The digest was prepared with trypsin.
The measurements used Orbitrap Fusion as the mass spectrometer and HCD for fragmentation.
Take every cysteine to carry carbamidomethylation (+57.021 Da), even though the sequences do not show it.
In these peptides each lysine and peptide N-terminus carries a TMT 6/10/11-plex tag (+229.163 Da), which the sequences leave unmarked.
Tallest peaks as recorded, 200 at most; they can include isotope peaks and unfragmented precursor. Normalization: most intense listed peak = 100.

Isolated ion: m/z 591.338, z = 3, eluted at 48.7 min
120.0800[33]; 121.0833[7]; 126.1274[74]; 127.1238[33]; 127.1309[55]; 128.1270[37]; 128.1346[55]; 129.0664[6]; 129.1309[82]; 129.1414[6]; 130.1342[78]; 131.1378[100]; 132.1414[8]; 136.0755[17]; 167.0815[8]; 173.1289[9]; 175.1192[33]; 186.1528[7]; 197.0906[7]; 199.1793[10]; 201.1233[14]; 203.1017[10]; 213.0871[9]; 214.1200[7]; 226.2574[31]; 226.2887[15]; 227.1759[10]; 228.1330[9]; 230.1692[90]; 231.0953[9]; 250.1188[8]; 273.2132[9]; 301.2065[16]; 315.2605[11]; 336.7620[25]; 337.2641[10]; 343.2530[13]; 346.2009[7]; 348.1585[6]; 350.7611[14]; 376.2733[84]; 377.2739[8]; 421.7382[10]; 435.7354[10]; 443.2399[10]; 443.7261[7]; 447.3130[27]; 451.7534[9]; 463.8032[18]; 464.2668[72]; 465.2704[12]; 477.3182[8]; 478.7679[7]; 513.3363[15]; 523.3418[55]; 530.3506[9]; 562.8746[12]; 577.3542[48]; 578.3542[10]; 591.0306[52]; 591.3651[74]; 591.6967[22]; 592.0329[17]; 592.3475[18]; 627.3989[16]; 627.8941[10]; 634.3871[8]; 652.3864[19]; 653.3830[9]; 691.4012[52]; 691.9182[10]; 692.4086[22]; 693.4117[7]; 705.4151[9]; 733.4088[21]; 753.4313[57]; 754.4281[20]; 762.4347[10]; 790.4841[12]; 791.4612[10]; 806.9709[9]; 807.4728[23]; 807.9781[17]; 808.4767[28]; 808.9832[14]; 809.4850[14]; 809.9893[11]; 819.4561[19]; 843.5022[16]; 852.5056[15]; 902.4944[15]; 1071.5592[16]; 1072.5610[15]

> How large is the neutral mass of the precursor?
Multiplying (m/z − 1.00728) by 3 gives a neutral mass of 1770.992 Da.

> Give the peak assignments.
reporter ion at 131.1378, cleaved tag at 230.1692, y1+ at 376.2733, reporter ion at 129.1309, reporter ion at 130.1342, reporter ion at 126.1274, b2+ at 464.2668, y4+ at 753.4313, y2+ at 523.3418, reporter ion at 127.1309, reporter ion at 128.1346, b4+ at 691.4012, b3+ at 577.3542, reporter ion at 128.1270, immonium F at 120.0800, reporter ion at 127.1238, b4+ M+1 at 692.4086, y4+ M+1 at 754.4281, y3+ at 652.3864, b5+ at 819.4561, immonium Y at 136.0755, b1+ at 301.2065, b6-H2O+ at 902.4944, y5+ at 852.5056, internal-TV at 201.1233, b2+ M+1 at 465.2704, b3+ M+1 at 578.3542, a5+ at 791.4612, internal-TE-CO at 203.1017, internal-LN at 228.1330, internal-TE at 231.0953, a1+ at 273.2132, internal-TE-H2O at 213.0871, internal-TV-CO at 173.1289, y1+ M+1 at 377.2739, reporter ion M+1 at 132.1414, immonium F M+1 at 121.0833, b4+ M+2 at 693.4117, reporter ion at 129.1414

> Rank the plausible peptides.
  AYLNQTVTEFK: 99%

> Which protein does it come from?
Ubiquitin carboxyl-terminal hydrolase 47 (USP47, Q96K76), residues 736 to 746.

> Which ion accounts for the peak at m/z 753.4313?
m/z 753.4313 is due to y4+, that is, the last 4 residues (TEFK), charge 1+.